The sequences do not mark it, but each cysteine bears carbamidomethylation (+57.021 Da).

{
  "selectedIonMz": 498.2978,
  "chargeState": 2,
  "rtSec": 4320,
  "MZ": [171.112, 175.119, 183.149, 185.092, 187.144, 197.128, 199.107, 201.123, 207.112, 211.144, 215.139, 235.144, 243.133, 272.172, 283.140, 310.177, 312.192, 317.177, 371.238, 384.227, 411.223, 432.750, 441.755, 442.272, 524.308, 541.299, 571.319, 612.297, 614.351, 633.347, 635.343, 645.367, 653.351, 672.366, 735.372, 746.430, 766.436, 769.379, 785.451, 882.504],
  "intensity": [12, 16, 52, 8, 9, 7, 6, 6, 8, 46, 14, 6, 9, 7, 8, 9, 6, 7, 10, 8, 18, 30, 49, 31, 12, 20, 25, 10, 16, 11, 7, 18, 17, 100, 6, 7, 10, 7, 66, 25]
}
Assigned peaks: 175.119 (y1); 183.149 (a2); 187.144 (internal-LT-CO); 197.128 (internal-PV); 211.144 (b2); 215.139 (internal-LT); 312.192 (internal-PLT); 371.238 (y3); 384.227 (y7-H2O²⁺); 432.750 (y8-H2O²⁺); 441.755 (y8²⁺); 442.272 (y4); 571.319 (y5); 672.366 (y6); 785.451 (y7); 882.504 (y8)
Assignment: LPLTEAPVR [99%]
PTMs: none; Chemical formula: C45H78N12O13; Theoretical neutral mass: 994.5811 Da; Mass error: -0.1 ppm; Cleavages seen: 7 of 8; Protein's organism: Aquifex aeolicus; Specificity: one end was not made by the enzyme; Residues the ladder does not order: P7-V8

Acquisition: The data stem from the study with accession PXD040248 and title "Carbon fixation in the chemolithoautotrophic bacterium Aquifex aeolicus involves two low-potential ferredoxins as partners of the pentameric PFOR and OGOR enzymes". Biological source: Aquifex aeolicus. The sample: strain: VF5; material: cells; medium: SME mineral medium with thiosulfate under H2/CO2; time: late exponential phase; extract: total protein extract (5% SDS), S-Trap digestion. Digestion of the proteins employed trypsin. Acquisition details: instrument Q Exactive, fragmentation HCD.